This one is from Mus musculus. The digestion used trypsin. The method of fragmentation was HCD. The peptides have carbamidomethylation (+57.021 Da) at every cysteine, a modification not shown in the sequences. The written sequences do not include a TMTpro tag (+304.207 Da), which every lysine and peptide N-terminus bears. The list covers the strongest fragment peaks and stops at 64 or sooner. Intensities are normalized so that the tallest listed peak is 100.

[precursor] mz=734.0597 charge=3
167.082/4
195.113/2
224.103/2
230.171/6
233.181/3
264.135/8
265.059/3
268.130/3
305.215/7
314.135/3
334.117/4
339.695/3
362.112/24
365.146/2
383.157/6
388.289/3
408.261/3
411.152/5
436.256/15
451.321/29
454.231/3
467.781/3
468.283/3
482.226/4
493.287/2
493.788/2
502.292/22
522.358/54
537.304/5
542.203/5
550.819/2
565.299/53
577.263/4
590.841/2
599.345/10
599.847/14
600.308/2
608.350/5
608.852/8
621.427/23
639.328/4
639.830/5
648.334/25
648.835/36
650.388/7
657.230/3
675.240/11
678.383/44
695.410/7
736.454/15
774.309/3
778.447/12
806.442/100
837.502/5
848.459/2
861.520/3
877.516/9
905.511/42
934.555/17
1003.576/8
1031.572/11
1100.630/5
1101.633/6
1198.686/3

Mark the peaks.
451.321 y1 +K, 522.358 y2 +A, 621.427 y3 +V, 736.454 y4 +D, 837.502 y5 +T, 934.555 y6 +P, 467.781 y6++, 648.334 y9++ +PPS(ph), 436.256 b1 +M, 565.299 b2 +E, 678.383 b3 +I, 806.442 b4 +Q, 905.511 b5 +V, 1003.576 y7-H3PO4, 502.292 y7-H3PO4++, 1100.630 y8-H3PO4, 550.819 y8-H3PO4++, 599.345 y9-H3PO4++, 639.328 y9-H2O++, 408.261 a1, 537.304 a2, 650.388 a3, 778.447 a4, 877.516 a5, 195.113 internal PP, 265.059 internal PS(ph), 314.135 internal PTD, 362.112 internal PPS(ph), 675.240 internal PPS(ph)PTD, 305.215 whole tag, 468.283 y6++ M+1, 599.847 y9-H3PO4++ M+1, 639.830 y9-H2O++ M+1, 648.835 y9++ M+1, 1101.633 y8-H3PO4 M+1

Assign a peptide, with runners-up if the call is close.
MEIQVPPS(ph)PTDVAK 0.99

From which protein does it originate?
Rho GTPase-activating protein 21 (Arhgap21, Q6DFV3), residues 242 to 255.

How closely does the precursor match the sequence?
Expected m/z 734.0575; deviation +3.0 ppm.

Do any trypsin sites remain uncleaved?
It has none.